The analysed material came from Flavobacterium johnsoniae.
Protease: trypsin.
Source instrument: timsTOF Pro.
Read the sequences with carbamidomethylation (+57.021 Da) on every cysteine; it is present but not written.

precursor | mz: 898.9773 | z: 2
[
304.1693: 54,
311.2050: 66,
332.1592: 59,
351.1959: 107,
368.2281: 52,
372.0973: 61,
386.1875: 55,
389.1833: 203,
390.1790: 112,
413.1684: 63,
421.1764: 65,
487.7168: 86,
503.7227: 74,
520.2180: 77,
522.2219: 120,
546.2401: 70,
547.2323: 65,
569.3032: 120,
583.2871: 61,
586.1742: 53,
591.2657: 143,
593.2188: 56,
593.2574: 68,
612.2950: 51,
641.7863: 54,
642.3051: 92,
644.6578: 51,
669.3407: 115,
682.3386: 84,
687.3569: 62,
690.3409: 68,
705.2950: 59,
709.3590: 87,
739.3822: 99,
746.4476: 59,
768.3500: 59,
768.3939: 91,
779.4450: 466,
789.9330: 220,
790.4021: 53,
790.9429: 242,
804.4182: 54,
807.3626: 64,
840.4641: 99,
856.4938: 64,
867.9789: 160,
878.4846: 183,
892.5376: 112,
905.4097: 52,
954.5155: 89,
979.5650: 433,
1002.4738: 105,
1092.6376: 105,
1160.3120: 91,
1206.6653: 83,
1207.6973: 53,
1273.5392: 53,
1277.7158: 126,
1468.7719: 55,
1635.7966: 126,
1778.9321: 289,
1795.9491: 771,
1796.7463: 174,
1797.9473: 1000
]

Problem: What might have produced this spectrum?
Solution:
1. AM[Oxidation]LGMANLSLPIFAGFK - 99%

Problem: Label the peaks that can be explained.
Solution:
304.17 → a3
332.16 → b3
351.20 → y3
389.18 → b4
520.22 → b5
569.30 → y5
591.27 → b6
705.30 → b7
779.45 → y7
789.93 → y15++
892.54 → y8
905.41 → b9
979.57 → y9
1092.64 → y10
1206.67 → y11
1277.72 → y12

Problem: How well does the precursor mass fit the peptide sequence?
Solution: Compared with the calculated m/z (898.9755), the error amounts to +2.0 ppm.

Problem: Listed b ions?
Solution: b3, b4, b5, b6, b7 and b9.

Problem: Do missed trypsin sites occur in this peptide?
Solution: Missed cleavages: none.

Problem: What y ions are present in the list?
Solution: y3, y5, y7, y8, y9, y10, y11, y12 and y15.